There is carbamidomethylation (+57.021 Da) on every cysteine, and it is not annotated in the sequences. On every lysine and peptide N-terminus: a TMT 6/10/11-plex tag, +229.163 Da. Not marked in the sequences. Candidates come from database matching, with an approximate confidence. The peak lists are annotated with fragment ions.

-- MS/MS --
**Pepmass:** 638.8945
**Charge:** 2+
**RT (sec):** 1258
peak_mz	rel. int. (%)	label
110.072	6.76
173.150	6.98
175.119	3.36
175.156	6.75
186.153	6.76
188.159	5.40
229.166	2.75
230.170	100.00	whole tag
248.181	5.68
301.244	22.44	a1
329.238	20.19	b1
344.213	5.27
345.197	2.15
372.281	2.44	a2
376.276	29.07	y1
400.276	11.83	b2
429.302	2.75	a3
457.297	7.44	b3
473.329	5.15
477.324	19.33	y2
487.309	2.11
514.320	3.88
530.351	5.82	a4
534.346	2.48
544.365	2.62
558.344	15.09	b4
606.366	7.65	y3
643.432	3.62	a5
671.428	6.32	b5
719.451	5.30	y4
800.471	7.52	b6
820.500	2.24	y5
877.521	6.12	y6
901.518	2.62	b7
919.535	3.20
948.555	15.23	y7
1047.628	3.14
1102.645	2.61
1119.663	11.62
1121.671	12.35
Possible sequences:
1) VAGTLETK [0.99]
PTMs: only the fixed ones
Chemical formula: C51[13C]8H103N11[15N]2O17
Precursor mass error: -4.7 ppm
Intensity explained: 74%
Bond coverage: 7 of 7
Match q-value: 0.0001
Protein's organism: Danio rerio
Residues the ladder does not order: none

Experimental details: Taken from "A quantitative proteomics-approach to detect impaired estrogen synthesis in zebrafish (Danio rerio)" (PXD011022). Sample: Danio rerio. Conditions of this sample: material: testis; time: 21 days exposure. The proteins had been digested by trypsin. Measurements were performed with Q Exactive as the instrument.